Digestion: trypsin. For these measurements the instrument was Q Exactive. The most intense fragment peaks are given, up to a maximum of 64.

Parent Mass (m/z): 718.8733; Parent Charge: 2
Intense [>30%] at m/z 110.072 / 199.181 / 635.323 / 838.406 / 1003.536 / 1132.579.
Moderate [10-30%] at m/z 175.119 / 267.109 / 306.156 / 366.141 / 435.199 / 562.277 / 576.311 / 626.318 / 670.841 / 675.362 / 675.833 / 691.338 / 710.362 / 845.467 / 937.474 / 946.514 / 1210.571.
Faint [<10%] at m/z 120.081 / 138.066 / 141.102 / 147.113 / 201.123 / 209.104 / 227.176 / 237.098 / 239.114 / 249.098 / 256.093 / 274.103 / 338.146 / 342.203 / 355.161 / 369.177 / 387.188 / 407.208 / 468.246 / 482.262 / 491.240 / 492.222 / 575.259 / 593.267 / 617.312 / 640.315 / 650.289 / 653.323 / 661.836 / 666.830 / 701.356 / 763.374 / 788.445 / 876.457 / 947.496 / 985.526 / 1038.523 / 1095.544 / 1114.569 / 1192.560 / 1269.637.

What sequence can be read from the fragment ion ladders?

The 2+ precursor at m/z 718.8733 corresponds to a neutral mass of 1435.732 Da.

With water plus a proton (19.018) as the starting point, the y ladder from the C-terminus reads:
y1 175.119: +156.101 = R
y(n) 576.311: +401.192 = a gap of unknown composition
y(n) 691.338: +115.027 = D
y(n) 838.406: +147.068 = F
y(n) 937.474: +99.068 = V
y(n) 1038.523: +101.049 = T
y(n) 1095.544: +57.021 = G
y(n) 1210.571: +115.027 = D
Subtract the last y ion from the whole peptide (MH+): 226.17 = maybe L/I + L/I

Take a proton (1.007) as the start and read the b series from the N-terminus:
b2 227.176: +226.169 = maybe L/I + L/I
b3 342.203: +115.027 = D

Combined: [226.169]DGTVFD[401.192]R. These steps give only the mass of each gap.

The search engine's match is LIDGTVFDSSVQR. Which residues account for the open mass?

LI accounts for the 226.169 gap (calc. 226.168).
SSVQ accounts for the 401.192 gap (calc. 401.191).
Total: 1435.731 Da calculated, 1435.732 Da from the precursor.

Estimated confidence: almost certain
Peak labels:
imm. F	120.081
y1	175.119
a2	199.181
b2	227.176
DGT-H2O internal	256.093
DGT internal	274.103
b3	342.203
IDGT internal	387.188
b5-H2O	482.262
y5	576.311
y12-H2O 2+	653.323
y6	691.338
p-NH3 2+	710.362
y7	838.406
y8	937.474
y9	1038.523
y10	1095.544
y11-H2O	1192.560
y11	1210.571